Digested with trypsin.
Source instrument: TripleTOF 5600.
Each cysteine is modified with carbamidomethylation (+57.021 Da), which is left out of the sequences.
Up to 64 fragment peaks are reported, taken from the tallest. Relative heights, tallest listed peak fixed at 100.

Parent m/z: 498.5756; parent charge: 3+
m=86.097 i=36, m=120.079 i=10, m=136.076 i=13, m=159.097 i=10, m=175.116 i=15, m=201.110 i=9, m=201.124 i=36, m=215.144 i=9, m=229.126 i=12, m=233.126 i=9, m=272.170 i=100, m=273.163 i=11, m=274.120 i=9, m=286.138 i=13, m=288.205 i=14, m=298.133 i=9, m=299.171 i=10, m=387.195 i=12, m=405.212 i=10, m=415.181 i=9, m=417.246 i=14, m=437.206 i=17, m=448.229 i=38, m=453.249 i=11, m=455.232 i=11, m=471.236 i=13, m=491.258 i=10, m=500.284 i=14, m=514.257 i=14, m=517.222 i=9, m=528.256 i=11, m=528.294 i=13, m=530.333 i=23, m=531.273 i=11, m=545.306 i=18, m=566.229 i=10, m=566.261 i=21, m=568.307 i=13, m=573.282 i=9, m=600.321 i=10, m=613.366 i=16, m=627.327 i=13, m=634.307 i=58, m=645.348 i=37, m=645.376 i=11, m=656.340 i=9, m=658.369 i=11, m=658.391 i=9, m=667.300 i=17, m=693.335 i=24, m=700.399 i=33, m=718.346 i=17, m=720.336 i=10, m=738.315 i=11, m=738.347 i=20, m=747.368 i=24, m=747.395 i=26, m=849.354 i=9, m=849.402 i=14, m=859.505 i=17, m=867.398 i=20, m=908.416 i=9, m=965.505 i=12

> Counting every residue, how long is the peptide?
Number of residues: 13.

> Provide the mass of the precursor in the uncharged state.
1492.705 Da, i.e. (m/z − 1.00728) × 3.

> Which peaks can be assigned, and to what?
86.097 -> imm(L/I); 120.079 -> imm(F); 175.116 -> y1; 201.124 -> a2; 286.138 -> b3; 437.206 -> y3; 514.257 -> b5; 566.261 -> y4; 627.327 -> b6; 667.300 -> y5; 720.336 -> y6-H2O; 738.347 -> y6; 849.354 -> y7-H2O; 867.398 -> y7

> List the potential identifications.
DLGDLIEATEFDR
Assignment confidence: good, 90%
Other possibilities: none in contention

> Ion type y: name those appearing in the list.
y1, y3, y4, y5, y6 and y7.

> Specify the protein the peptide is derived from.
TELO2-interacting protein 2 (TTI2, Q6NXR4), residues 54 to 66.

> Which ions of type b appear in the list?
b3, b5 and b6.

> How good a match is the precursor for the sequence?
A theoretical m/z of 498.5755 puts the error at +0.3 ppm.